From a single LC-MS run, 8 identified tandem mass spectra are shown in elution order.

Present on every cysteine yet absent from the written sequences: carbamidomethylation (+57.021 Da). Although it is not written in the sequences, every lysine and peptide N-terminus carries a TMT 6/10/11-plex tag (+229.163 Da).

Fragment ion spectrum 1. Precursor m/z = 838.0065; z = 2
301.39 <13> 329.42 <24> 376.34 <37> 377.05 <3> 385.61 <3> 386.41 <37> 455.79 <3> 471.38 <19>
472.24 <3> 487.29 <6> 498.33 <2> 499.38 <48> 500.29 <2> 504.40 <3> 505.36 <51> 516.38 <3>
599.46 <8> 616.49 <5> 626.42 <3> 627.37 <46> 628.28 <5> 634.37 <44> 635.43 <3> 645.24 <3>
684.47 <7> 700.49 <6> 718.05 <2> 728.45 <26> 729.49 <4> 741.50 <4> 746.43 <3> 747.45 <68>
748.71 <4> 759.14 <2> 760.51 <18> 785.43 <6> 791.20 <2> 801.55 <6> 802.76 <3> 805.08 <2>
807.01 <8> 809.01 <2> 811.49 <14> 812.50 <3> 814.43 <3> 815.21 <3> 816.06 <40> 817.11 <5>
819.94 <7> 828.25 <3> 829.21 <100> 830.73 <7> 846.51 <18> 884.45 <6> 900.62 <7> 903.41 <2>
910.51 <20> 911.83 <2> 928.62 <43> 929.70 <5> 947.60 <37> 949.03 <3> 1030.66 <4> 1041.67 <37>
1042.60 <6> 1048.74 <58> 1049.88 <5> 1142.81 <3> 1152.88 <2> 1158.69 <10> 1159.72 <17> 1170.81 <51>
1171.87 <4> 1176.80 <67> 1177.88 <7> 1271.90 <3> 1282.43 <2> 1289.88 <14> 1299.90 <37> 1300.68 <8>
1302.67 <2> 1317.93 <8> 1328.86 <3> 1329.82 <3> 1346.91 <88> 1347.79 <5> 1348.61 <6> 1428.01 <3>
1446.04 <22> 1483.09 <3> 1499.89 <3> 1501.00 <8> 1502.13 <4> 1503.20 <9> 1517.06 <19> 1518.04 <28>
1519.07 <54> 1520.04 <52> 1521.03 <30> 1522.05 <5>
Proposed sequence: VGIQTTVLEEK (prob. 99%)
Mods: only the fixed ones
Error: +0.9 ppm
Source protein: Ran-binding protein 6 (PAPYR_8082, A0ABQ8UEQ8)
Position in protein: 772-782
Species: Paratrimastix pyriformis
Explained peaks:
301.39: a(1)
329.42: b(1)
376.34: y(1)
386.41: b(2)
471.38: a(3)
487.29: y(2)-18
499.38: b(3)
500.29: b(3) isotope
505.36: y(2)
599.46: a(4)
616.49: y(3)-18
627.37: b(4)
628.28: b(4) isotope
634.37: y(3)
635.43: y(3) isotope
728.45: b(5)
747.45: y(4)
801.55: a(6)
811.49: b(6)-18
829.21: prec-18^2
846.51: y(5)
900.62: a(7)
910.51: b(7)-18
928.62: b(7)
947.60: y(6)
1030.66: y(7)-18
1041.67: b(8)
1042.60: b(8) isotope
1048.74: y(7)
1049.88: y(7) isotope
1158.69: y(8)-18
1159.72: y(8)-17
1170.81: b(9)
1171.87: b(9) isotope
1176.80: y(8)
1177.88: y(8) isotope
1289.88: y(9)
1299.90: b(10)
1328.86: y(10)-18
1346.91: y(10)
1347.79: y(10) isotope

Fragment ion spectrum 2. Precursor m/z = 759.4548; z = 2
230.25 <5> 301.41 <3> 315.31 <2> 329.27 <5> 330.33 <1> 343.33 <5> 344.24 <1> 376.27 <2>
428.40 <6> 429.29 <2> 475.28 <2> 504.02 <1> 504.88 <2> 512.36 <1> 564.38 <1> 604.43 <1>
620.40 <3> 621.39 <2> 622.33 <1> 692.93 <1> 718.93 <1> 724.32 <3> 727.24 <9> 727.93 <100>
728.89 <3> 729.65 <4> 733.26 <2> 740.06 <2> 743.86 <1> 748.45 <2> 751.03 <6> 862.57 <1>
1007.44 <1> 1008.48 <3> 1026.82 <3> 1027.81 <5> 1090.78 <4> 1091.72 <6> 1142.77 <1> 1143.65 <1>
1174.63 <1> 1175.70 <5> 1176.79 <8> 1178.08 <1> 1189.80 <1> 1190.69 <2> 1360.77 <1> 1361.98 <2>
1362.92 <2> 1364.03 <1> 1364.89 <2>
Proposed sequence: VVPM[Oxidation]LEEVK (prob. 90%)
Mods: oxidation on M4
Error: +0.7 ppm
Source protein: Adenylate kinase (PAPYR_6951, A0ABQ8UE67)
Position in protein: 234-242
Species: Paratrimastix pyriformis
Explained peaks:
301.41: a(1)
329.27: b(1)
428.40: b(2)
429.29: b(2) isotope
733.26: y(4)
1090.78: y(7)

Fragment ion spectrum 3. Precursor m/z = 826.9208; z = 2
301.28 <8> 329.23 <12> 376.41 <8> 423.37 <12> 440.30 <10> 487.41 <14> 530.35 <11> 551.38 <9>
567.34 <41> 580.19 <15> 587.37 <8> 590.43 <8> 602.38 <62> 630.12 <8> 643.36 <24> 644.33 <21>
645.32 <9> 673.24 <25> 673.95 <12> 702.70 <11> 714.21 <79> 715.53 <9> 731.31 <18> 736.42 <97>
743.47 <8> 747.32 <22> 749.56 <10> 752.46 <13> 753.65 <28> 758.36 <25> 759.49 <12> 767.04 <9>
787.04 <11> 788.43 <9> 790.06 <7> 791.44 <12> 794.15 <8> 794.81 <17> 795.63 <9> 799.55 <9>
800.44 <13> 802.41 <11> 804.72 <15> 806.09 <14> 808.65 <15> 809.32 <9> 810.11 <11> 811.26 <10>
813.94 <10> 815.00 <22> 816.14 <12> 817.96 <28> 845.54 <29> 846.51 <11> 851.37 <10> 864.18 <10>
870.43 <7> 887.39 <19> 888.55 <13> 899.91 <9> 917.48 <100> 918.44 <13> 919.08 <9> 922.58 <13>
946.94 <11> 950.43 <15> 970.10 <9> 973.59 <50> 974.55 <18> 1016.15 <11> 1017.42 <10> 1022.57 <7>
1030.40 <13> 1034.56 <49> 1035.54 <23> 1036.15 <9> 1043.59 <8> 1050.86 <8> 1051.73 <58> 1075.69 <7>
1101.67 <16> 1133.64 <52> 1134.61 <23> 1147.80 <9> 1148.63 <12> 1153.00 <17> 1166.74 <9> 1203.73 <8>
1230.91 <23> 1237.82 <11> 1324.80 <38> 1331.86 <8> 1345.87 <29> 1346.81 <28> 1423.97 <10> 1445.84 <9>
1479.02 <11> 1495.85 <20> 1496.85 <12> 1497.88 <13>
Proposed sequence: VSADEADLAEFTR (prob. 99%)
Mods: only the fixed ones
Error: +0.9 ppm
Source protein: Kinesin-related protein 10 (PAPYR_2782, A0ABQ8US77)
Position in protein: 456-468
Species: Paratrimastix pyriformis
Explained peaks:
301.28: a(1)
329.23: b(1)
423.37: y(3)
487.41: b(3)
602.38: b(4)
731.31: b(5)
736.42: y(6)
802.41: b(6)
817.96: prec-18^2
851.37: y(7)
917.48: b(7)
918.44: b(7) isotope
922.58: y(8)
1034.56: y(9)-17
1035.54: y(9)-17 isotope
1051.73: y(9)
1101.67: b(9)
1148.63: y(10)-18
1166.74: y(10)
1237.82: y(11)
1324.80: y(12)
1479.02: b(12)

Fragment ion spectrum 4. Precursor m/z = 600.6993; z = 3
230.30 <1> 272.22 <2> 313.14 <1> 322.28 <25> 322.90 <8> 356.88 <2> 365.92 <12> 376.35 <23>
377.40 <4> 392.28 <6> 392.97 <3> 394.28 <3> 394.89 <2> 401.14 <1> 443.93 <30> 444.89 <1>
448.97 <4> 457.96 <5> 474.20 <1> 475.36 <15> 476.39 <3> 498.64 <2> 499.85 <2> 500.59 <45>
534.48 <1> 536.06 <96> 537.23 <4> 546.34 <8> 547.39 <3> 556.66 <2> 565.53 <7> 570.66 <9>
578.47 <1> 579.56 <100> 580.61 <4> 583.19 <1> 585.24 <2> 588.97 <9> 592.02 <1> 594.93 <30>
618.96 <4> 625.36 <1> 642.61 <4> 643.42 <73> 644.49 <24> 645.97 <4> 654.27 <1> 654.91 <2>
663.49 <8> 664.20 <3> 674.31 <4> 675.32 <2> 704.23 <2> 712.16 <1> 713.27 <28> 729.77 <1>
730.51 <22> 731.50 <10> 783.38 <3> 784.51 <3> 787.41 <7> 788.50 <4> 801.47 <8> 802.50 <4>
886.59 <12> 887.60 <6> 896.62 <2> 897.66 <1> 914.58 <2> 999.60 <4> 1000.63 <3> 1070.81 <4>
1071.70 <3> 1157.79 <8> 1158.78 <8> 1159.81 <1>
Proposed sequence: MQGGALVLASPAVK (prob. 99%)
Mods: only the fixed ones
Error: +0.9 ppm
Source protein: Exosome complex exonuclease RRP44 (PAPYR_4419, A0ABQ8ULG3)
Position in protein: 725-738
Species: Paratrimastix pyriformis
Explained peaks:
322.28: y(4)^2
365.92: y(5)^2
376.35: y(1)
377.40: y(1) isotope
443.93: b(7)^2
457.96: y(7)^2
475.36: y(2)
476.39: y(2) isotope
500.59: b(8)^2
536.06: b(9)^2
570.66: b(10)-18^2
579.56: b(10)^2
594.93: prec-18^3
643.42: y(4)
644.49: y(4) isotope
663.49: b(12)^2
674.31: b(5)
675.32: b(5) isotope
713.27: b(13)^2
730.51: y(5)
731.50: y(5) isotope
787.41: b(6)
788.50: b(6) isotope
801.47: y(6)
802.50: y(6) isotope
886.59: b(7)
887.60: b(7) isotope
999.60: b(8)
1000.63: b(8) isotope
1070.81: b(9)
1071.70: b(9) isotope
1157.79: b(10)

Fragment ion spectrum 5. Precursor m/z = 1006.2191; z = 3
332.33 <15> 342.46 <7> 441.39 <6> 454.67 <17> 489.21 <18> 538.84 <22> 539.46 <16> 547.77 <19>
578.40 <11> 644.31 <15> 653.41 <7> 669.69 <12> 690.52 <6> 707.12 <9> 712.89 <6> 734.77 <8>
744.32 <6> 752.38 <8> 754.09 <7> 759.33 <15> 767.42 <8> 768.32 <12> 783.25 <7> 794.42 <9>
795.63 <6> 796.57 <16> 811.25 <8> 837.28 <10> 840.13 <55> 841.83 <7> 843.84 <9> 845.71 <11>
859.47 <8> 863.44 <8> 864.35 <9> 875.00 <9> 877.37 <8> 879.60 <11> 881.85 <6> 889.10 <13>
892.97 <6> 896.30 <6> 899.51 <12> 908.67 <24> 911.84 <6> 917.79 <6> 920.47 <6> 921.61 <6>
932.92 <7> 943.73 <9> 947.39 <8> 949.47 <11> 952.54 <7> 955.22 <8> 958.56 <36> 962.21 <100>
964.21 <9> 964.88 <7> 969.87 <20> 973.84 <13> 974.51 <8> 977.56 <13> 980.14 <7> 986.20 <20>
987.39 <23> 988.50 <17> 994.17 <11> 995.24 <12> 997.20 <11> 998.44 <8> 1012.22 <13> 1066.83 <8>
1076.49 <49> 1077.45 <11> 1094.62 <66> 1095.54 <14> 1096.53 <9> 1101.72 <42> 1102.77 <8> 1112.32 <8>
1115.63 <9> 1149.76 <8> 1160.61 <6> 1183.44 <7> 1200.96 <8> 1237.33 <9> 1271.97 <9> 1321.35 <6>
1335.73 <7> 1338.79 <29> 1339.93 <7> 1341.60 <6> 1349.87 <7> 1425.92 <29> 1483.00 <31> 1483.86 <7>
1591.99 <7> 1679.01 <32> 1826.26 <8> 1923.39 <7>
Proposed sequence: NVTHLNSVPFPVGPGAVVGSVDVADLAR (prob. 99%)
Mods: only the fixed ones
Error: +0.3 ppm
Source protein: F-box domain-containing protein (PAPYR_3496, A0ABQ8UMQ5)
Position in protein: 320-347
Species: Paratrimastix pyriformis
Explained peaks:
547.77: b(8)^2
644.31: y(6)
759.33: y(7)
768.32: b(12)^2
794.42: b(5)
796.57: b(13)^2
840.13: y(18)^2
908.67: b(6)
958.56: b(17)^2
962.21: y(20)^2
977.56: b(7)-18
1094.62: b(8)
1095.54: b(8) isotope
1101.72: y(11)
1102.77: y(11) isotope
1112.32: y(23)^2
1271.97: y(13)
1338.79: b(10)
1339.93: b(10) isotope
1425.92: y(15)
1483.00: y(16)
1483.86: y(16) isotope
1591.99: b(13)
1679.01: y(18)
1826.26: y(19)

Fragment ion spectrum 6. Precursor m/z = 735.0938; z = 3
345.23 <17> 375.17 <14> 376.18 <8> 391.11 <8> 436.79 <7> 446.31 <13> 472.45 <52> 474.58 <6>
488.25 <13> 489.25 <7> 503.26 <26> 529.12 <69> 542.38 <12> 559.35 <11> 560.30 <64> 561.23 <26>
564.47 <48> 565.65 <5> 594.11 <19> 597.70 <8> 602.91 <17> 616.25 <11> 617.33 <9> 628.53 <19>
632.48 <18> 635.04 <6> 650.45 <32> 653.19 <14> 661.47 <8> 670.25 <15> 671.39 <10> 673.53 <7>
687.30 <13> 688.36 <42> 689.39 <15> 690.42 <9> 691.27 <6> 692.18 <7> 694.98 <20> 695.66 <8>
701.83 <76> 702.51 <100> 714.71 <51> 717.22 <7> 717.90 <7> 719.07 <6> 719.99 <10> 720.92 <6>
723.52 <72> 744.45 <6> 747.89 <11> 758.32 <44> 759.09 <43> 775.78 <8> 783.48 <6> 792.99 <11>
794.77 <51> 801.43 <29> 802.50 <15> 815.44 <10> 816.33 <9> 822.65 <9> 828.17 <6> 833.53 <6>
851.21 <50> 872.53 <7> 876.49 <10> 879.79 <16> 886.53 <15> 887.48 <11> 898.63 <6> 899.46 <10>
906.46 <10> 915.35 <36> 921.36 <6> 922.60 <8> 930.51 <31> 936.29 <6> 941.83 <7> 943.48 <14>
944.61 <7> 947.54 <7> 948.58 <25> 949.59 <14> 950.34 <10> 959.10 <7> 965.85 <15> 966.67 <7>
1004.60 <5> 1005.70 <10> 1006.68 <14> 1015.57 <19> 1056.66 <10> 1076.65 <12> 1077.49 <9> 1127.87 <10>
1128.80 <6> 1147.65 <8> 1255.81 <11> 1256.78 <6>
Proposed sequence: VAFTEGLGLSLAQAQLTVR (prob. 90%)
Mods: only the fixed ones
Error: +0.9 ppm
Source protein: DNA double-strand break repair Rad50 ATPase (PAPYR_7338, A0ABQ8UHA0)
Position in protein: 1631-1649
Species: Paratrimastix pyriformis
Explained peaks:
375.17: y(3)
488.25: y(4)
559.35: b(9)^2
602.91: b(10)^2
616.25: y(5)
650.45: b(11)-18^2
687.30: y(6)
694.98: b(12)^2
794.77: b(14)^2
815.44: y(7)
886.53: y(8)
915.35: b(16)^2
947.54: b(7)
965.85: b(17)^2
1004.60: b(8)

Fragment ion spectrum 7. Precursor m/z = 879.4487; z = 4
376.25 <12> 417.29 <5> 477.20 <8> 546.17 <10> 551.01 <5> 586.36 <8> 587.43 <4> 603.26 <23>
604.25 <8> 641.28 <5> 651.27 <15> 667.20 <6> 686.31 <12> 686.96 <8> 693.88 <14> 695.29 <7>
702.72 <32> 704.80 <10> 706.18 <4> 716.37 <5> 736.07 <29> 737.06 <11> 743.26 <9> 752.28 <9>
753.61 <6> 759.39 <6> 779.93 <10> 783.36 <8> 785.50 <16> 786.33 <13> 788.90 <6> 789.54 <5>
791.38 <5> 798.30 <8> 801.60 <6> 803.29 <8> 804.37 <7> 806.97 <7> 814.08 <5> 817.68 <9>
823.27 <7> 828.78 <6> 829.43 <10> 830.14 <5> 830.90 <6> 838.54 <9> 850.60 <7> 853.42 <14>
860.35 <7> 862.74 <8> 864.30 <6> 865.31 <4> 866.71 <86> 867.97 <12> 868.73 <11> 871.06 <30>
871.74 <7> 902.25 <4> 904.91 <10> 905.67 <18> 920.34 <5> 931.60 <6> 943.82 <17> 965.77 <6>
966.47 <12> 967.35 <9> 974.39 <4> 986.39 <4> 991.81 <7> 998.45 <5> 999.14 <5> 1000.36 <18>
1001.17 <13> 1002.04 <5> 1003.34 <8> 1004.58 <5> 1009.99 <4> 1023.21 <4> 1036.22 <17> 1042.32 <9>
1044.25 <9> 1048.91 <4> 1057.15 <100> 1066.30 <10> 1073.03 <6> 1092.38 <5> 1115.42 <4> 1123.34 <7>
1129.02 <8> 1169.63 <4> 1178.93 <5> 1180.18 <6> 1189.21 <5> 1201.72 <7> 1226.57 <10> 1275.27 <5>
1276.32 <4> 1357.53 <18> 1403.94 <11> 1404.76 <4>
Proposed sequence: LASHSDEMAEAVVSNDILPQLVYSLGEQNR (prob. 99%)
Mods: only the fixed ones
Error: +1.3 ppm
Source protein: Sperm-associated antigen 6 (PAPYR_1428, A0ABQ8USW8)
Position in protein: 67-96
Species: Paratrimastix pyriformis
Explained peaks:
417.29: y(3)
546.17: y(4)
603.26: y(5)
604.25: y(5) isotope
686.31: b(11)^2
702.72: y(12)^2
716.37: y(6)
736.07: b(12)^2
785.50: b(13)^2 or y(7)-18
803.29: y(7)
943.82: b(16)^2
966.47: y(8)
967.35: y(8) isotope
1000.36: b(17)^2
1023.21: y(18)^2
1275.27: b(22)^2
1403.94: y(12)
1404.76: y(12) isotope

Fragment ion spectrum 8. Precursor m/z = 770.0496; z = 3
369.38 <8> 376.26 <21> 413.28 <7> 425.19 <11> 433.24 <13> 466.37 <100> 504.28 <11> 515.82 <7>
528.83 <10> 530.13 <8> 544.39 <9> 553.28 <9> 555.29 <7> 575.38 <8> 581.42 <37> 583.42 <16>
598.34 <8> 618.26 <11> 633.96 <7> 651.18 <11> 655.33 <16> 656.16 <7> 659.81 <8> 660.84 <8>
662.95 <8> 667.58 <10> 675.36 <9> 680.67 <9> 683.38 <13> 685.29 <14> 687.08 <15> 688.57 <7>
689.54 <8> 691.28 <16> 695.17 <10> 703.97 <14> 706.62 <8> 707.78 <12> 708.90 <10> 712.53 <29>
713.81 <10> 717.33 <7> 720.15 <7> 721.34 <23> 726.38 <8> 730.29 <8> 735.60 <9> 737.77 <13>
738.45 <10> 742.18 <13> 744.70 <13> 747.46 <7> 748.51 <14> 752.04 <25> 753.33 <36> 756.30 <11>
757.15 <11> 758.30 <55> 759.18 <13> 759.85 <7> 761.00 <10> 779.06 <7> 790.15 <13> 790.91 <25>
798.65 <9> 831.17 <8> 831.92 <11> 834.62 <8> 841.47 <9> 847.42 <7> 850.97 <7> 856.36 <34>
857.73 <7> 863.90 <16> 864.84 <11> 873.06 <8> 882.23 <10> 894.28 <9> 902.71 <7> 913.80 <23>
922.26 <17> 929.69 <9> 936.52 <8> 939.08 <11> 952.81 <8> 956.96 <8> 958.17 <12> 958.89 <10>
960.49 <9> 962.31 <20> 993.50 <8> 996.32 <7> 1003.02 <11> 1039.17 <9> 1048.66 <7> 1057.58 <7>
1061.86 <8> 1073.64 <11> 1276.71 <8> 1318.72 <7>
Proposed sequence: AM[Oxidation]GINDLLNFDFMDPPPR (prob. 90%); or AMGINDLLNFDFM[Oxidation]DPPPR (prob. 10%)
Mods: oxidation on M2
Error: +1.7 ppm
Source protein: RNA helicase (PAPYR_216, A0ABQ8UV61)
Position in protein: 871-888
Species: Paratrimastix pyriformis
Explained peaks for the leading candidate:
369.38: y(3)
466.37: y(4)
581.42: y(5)
618.26: b(4) or y(10)^2
712.53: y(6)
841.47: y(7)-18
847.42: b(6)
902.71: y(15)^2
922.26: b(14)^2 or y(16)-18^2
960.49: b(7)
1073.64: b(8)

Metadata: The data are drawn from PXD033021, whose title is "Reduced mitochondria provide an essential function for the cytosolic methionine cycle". The specimen is from Paratrimastix pyriformis. Sample details: material: cells; tmt channels: differential centrifugation subcellular fractions (LOPIT). The peptides result from digestion with trypsin. Fragmentation was carried out by CID, with Orbitrap Fusion as the instrument. The fragment scans are low resolution (about ±0.5 m/z).